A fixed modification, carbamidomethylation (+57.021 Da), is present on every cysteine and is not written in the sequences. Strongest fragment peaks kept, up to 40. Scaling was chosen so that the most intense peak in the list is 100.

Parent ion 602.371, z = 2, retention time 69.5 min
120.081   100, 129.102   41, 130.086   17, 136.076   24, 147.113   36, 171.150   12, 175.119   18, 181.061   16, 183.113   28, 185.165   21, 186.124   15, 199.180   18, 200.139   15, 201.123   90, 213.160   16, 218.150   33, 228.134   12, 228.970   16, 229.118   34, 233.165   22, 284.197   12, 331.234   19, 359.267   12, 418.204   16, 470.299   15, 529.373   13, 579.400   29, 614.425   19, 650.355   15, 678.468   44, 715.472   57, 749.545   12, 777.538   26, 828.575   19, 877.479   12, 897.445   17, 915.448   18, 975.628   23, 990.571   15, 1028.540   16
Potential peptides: {"EVFLSVAVLVK": "99%"}
Chemical formula: C58H98N12O15; Bond coverage: 5 of 10; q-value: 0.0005
Peak annotations: 120.08: immonium F; 129.10: y1-H2O; 130.09: y1-NH3; 147.11: y1; 201.12: a2; 229.12: b2; 284.20: AVL internal; 359.27: y3; 529.37: y5; 715.47: y7; 975.63: y9

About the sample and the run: Experimental condition: organism: Metallosphaera javensis; material: whole cells; treatment: none (host monoculture). Digestion was done with trypsin. The mass spectrometer used was Orbitrap Exploris 480, with HCD as the fragmentation method.